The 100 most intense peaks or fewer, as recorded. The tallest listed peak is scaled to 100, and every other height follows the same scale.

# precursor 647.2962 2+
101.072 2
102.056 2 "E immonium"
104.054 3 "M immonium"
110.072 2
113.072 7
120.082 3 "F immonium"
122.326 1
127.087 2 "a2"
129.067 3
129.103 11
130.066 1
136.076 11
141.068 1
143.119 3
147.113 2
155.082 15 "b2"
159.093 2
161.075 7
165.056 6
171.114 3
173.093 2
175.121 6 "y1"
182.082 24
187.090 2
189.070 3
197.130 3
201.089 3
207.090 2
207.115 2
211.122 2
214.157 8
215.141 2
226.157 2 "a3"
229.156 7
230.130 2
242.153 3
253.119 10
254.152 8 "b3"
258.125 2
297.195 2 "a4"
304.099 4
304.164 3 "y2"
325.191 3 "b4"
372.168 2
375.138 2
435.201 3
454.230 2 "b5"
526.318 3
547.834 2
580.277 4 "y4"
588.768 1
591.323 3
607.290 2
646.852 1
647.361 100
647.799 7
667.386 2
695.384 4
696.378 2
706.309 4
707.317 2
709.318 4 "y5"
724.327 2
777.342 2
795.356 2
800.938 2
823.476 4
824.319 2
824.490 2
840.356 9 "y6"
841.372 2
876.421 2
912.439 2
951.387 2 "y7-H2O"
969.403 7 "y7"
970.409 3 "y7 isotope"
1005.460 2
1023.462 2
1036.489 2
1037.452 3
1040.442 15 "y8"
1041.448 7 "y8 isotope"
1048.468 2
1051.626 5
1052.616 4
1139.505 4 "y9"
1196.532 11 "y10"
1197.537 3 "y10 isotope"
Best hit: PGVAEMEFEER (prob. 99%)
Modified residues: none; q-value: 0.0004; Observed mass: 1292.578 Da; Cleavage: one end was not made by the enzyme; Order not shown by the fragments: F8-E9

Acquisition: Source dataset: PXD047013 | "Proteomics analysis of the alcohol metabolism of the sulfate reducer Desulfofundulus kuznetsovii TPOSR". In terms of species, the sample is from Desulfofundulus sp. TPOSR. Conditions of this sample: strain: TPOSR (DSM 110707); genome: GCF_011393055.1; material: cells; treatment: methanol (20 mM) as electron donor; time: mid-exponential phase. Digestion of the proteins employed trypsin. The measurements used Orbitrap Exploris 480 as the mass spectrometer and HCD for fragmentation.